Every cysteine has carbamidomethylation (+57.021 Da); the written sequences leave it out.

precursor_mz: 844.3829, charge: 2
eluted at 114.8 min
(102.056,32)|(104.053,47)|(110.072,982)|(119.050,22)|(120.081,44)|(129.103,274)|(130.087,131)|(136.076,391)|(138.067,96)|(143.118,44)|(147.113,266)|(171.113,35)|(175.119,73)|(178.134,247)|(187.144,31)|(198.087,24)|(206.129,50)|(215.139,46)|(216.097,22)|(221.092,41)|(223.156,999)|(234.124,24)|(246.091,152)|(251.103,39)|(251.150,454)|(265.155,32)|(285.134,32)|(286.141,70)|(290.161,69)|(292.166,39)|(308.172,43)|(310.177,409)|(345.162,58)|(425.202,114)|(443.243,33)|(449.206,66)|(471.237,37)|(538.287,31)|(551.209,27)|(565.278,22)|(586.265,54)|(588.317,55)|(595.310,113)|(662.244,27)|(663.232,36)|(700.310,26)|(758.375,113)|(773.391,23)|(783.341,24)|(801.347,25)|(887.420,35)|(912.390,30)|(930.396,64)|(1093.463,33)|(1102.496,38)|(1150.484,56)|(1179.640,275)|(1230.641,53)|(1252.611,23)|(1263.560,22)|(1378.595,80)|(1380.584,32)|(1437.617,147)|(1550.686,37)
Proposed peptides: {"HIGYDNTEYGIDYK": "99%"}
Calculated mass: 1686.7526 Da; Error: -0.8 ppm; Share of listed intensity explained: 78%; Bonds covered: 13 of 13; Taxon: Bordetella bronchiseptica; Precursor neutral mass: 1686.751 Da; Residues the ladder does not order: none
Matched peaks:
(102.056,32) [immonium E]|(104.053,47) [none]|(110.072,982) [immonium H]|(119.050,22) [none]|(120.081,44) [none]|(129.103,274) [y1-H2O+]|(130.087,131) [y1-NH3+]|(136.076,391) [immonium Y]|(138.067,96) [none]|(143.118,44) [int. IG-CO]|(147.113,266) [y1+]|(171.113,35) [int. IG]|(175.119,73) [none]|(178.134,247) [none]|(187.144,31) [none]|(198.087,24) [int. NT-H2O]|(206.129,50) [none]|(215.139,46) [none]|(216.097,22) [int. NT]|(221.092,41) [int. GY]|(223.156,999) [a2+]|(234.124,24) [none]|(246.091,152) [none]|(251.103,39) [none]|(251.150,454) [b2+]|(265.155,32) [none]|(285.134,32) [none]|(286.141,70) [int. GID]|(290.161,69) [b3-H2O+]|(292.166,39) [y2-H2O+]|(308.172,43) [b3+]|(310.177,409) [y2+]|(345.162,58) [none]|(425.202,114) [y3+]|(443.243,33) [a4+]|(449.206,66) [int. IGYD]|(471.237,37) [b4+]|(538.287,31) [y4+]|(551.209,27) [none]|(565.278,22) [none]|(586.265,54) [b5+]|(588.317,55) [none]|(595.310,113) [y5+]|(662.244,27) [none]|(663.232,36) [none]|(700.310,26) [b6+]|(758.375,113) [y6+]|(773.391,23) [none]|(783.341,24) [b7-H2O+]|(801.347,25) [b7+]|(887.420,35) [y7+]|(912.390,30) [b8-H2O+]|(930.396,64) [b8+]|(1093.463,33) [b9+]|(1102.496,38) [y9+]|(1150.484,56) [b10+]|(1179.640,275) [none]|(1230.641,53) [none]|(1252.611,23) [none]|(1263.560,22) [b11+]|(1378.595,80) [b12+]|(1380.584,32) [y11+]|(1437.617,147) [y12+]|(1550.686,37) [y13+]

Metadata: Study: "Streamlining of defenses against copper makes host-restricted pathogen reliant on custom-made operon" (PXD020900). Derived from Bordetella bronchiseptica. Experimental condition: material: cells; medium: Stainer-Scholte medium. The protein sample was treated with trypsin for digestion. The measurements were made on Q Exactive.